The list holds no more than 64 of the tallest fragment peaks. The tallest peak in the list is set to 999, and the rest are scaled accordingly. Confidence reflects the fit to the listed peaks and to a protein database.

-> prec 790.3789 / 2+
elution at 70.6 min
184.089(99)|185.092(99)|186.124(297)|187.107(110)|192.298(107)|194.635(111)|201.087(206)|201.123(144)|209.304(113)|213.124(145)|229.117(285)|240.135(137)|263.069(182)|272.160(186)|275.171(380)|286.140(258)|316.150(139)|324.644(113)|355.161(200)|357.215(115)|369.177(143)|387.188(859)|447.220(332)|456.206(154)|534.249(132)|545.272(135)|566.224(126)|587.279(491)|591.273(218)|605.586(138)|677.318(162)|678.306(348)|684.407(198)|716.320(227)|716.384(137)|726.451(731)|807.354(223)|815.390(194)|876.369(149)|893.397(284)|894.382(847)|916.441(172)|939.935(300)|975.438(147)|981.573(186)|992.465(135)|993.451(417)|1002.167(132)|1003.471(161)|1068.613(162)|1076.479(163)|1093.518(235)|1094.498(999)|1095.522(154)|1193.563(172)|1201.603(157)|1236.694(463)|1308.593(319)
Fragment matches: 275.171 [y3 +GAK]; 447.220 [y5 +GN(+0.98)]; 534.249 [y6 +S]; 591.273 [y7 +G]; 678.306 [y8 +S]; 807.354 [y9 +E]; 894.382 [y10 +S]; 993.451 [y11 +V]; 1094.498 [y12 +T]; 1193.563 [y13 +V]; 1308.593 [y14 +D]; 272.160 [b3 +TGI]; 387.188 [b4 +D]; 201.123 [y2-NH3]; 876.369 [y10-H2O]; 975.438 [y11-H2O]; 1076.479 [y12-H2O]; 369.177 [b4-H2O]; 187.107 [VS internal]; 229.117 [ID internal]; 286.140 [GID internal]; 316.150 [DVT internal]
What it could be: {"TGIDVTVSESGSGN(+0.98)GAK": 0.98}
Calculated monoisotopic mass: 1578.7373 Da
Precursor error: +3.8 ppm
Matched intensity: 49%
Backbone bonds with an ion: 11 of 16
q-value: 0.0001
Source protein: Phosphate-binding protein (CT0895, Q8KDZ9)
Position in protein: 51-67

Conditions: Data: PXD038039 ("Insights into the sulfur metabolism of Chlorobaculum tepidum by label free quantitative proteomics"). The analysed material came from Chlorobaculum tepidum TLS. Sample conditions: material: whole cell lysate; time: 40 hours post incubation. enzyme=trypsin. Fragmentation: HCD.